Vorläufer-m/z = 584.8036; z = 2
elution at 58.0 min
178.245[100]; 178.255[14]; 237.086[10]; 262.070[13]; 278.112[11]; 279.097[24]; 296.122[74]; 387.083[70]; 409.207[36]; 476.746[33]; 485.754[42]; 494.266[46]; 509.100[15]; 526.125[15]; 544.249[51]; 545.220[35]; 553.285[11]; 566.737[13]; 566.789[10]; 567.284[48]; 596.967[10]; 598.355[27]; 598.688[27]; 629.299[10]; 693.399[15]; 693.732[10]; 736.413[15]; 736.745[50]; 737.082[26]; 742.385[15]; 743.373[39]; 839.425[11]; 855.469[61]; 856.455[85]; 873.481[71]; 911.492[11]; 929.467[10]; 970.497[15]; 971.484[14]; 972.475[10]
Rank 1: QEKNFLINY
Match confidence: 99%
PTMs: none
Molecular formula: C54H81N13O16
Share of listed intensity explained: 45%
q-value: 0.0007
Source protein: Sorting nexin-5 (SNX5, Q9Y5X3)
Precursor neutral mass: 1167.593 Da
Order taken from the database: Q1-E2, K3-L6
Peak annotations: 296.12 y_2; 409.21 y_3; 911.49 y_7; 873.48 b_7; 494.27 b_8(2+); 278.11 y_2-H2O; 279.10 y_2-NH3; 629.30 b_5-H2O; 742.39 b_6-H2O; 743.37 b_6-NH3; 855.47 b_7-H2O; 856.46 b_7-NH3; 970.50 b_8-NH3; 485.75 b_8-NH3(2+)

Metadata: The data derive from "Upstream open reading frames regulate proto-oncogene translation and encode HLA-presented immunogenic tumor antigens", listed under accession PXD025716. The sample was taken from Homo sapiens. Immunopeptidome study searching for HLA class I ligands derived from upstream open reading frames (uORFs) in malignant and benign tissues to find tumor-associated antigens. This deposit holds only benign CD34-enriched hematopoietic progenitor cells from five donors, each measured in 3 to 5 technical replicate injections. Conditions of this sample: material: CD34-enriched hematopoietic progenitor cells from mobilized blood; clinical group: benign (no hematological malignancy); extract: HLA class I peptides (W6/32 immunoaffinity); method: nano-LC-MS/MS, Orbitrap Fusion Lumos, CID, positive. Keep in mind that nobody digested this sample with a protease before measuring it. Fragmentation by CID.